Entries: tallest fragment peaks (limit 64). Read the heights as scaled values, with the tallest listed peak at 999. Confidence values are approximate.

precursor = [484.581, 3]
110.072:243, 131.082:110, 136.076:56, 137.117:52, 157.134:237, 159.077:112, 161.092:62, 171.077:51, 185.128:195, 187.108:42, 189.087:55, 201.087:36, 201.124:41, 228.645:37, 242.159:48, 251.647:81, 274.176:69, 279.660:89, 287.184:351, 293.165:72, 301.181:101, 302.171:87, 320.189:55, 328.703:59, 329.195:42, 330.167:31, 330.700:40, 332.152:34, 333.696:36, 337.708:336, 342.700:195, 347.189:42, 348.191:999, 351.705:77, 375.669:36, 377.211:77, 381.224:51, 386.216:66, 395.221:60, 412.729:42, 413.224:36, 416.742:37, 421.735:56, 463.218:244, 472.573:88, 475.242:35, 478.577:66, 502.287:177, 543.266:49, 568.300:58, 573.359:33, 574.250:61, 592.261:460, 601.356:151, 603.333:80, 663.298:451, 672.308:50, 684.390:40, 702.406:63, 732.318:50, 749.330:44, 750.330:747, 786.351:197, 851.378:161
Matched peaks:
mz,ion
185.128,y1 +R(+10)
348.191,y2 +Y
463.218,y3 +D
592.261,y4 +E
663.298,y5 +A
332.152,y5 2+
750.330,y6 +S
375.669,y6 2+
851.378,y7 +T
274.176,b2 +HK(+8)
502.287,b4 +LD
251.647,b4 2+
601.356,b5 +V
301.181,b5 2+
702.406,b6 +T
351.705,b6 2+
395.221,b7 2+ +S
574.250,y4-H2O
732.318,y6-H2O
684.390,b6-H2O
342.700,b6-H2O 2+
386.216,b7-H2O 2+
421.735,b8-H2O 2+
573.359,a5
478.577,prec-H2O 3+
131.082,internal-SA-CO
159.077,internal-SA
161.092,internal-TS-CO
171.077,internal-TS-H2O
189.087,internal-TS
201.087,internal-AE
201.124,internal-VT
110.072,Imm-H
136.076,Imm-Y
Best match: HK(+8)LDVTSAEDYR(+10)
Probability correct: 99%
Modifications: a heavy SILAC label on K2 and a heavy SILAC label on R12 | Molecular formula: C49[13C]12H96N12[15N]6O22 | Matched intensity: 68% | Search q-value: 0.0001 | Stretches of unproven order: H1-K2, L3-D4

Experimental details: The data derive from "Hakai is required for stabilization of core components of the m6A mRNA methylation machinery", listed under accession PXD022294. The sample was prepared from Drosophila melanogaster. Sample conditions: strain: S2R+; material: cells; silac mix: Hakai knockdown (heavy) vs lacZ control knockdown (light), forward. Protease used: trypsin. Setup: Q Exactive Plus, HCD.